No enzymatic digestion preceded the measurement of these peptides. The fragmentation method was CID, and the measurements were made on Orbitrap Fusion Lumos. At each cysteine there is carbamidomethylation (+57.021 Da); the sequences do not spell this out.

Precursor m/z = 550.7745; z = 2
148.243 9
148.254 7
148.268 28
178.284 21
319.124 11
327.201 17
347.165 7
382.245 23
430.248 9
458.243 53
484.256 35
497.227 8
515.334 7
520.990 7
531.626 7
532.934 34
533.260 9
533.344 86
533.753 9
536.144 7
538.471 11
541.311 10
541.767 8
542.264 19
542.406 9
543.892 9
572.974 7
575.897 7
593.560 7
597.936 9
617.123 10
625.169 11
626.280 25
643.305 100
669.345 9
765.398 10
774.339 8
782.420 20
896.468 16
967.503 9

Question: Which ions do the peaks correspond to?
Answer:
m/z 319.12: y3 +NAD
m/z 643.31: y6 +PNL
m/z 774.34: y7 +M
m/z 327.20: b3 +VLN
m/z 458.24: b4 +M
m/z 669.35: b6 +PN
m/z 782.42: b7 +L
m/z 896.47: b8 +N
m/z 967.50: b9 +A
m/z 626.28: y6-NH3
m/z 765.40: b7-NH3
m/z 430.25: a4
m/z 541.77: precursor-H2O^2
m/z 542.26: precursor-NH3^2

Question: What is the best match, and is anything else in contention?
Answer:
- VLNMPNLNAD [confident, 99%]